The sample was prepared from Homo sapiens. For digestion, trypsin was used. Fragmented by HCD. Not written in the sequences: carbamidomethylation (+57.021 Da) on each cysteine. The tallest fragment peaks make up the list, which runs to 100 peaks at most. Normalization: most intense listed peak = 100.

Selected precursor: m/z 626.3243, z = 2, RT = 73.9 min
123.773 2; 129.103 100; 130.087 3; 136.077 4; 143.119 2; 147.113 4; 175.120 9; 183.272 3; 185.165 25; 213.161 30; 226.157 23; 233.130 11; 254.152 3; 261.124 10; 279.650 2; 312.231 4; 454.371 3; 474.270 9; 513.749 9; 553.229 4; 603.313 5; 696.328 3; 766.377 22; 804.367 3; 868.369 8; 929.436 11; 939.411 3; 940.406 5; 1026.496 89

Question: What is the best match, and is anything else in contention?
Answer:
1. PKPYYEIGER (confidence 0.99)

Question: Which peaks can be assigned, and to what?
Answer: 175.120 is y1 | 474.270 is y4 | 603.313 is y5 | 766.377 is y6 | 929.436 is y7 | 1026.496 is y8 | 513.749 is y8^2 | 226.157 is b2 | 233.130 is int(PY-CO) | 261.124 is int(PY) | 553.229 is int(PYYE) | 136.077 is imm Y

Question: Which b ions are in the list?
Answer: b2.

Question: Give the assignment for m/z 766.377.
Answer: The ion y6 accounts for m/z 766.377: the last 6 residues (YEIGER), charge 1+.

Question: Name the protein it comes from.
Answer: Membrane cofactor protein (CD46, P15529), residues 50 to 59.